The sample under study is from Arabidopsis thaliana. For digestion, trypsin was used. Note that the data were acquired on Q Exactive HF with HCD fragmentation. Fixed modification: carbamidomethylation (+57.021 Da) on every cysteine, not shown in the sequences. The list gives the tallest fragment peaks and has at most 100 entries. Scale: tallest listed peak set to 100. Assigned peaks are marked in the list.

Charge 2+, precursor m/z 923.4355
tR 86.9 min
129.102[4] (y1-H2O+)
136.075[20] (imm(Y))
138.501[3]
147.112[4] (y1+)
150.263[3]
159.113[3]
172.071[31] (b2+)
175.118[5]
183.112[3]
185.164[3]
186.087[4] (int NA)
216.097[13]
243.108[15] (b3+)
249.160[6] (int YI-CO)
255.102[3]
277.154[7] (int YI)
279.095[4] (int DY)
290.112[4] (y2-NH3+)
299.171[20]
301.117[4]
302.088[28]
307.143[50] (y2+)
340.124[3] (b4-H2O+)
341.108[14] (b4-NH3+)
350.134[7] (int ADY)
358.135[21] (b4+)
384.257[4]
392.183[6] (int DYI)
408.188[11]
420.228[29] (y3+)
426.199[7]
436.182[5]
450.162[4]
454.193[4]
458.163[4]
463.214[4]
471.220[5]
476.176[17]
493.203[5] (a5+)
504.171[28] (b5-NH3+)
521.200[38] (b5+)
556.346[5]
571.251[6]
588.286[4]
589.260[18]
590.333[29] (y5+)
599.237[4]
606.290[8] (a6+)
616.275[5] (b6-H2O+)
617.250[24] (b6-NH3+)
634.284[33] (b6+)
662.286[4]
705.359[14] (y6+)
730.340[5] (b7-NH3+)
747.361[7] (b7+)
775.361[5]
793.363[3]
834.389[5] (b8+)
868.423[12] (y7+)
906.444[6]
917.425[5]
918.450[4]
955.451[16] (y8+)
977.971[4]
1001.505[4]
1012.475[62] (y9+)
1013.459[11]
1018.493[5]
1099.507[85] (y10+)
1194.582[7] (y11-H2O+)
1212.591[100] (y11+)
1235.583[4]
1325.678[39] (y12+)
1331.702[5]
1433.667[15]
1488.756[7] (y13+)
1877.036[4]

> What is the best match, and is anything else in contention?
GNADYILSGSYDGLICK (0.99)

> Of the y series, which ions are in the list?
y1, y2, y3, y5, y6, y7, y8, y9, y10, y11, y12 and y13.

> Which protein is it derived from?
Actin-interacting protein 1-2 (AIP1-2, Q9LV35), residues 335 to 351 (not unique: other genes encoding it, 1).

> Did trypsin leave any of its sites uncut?
No site was missed.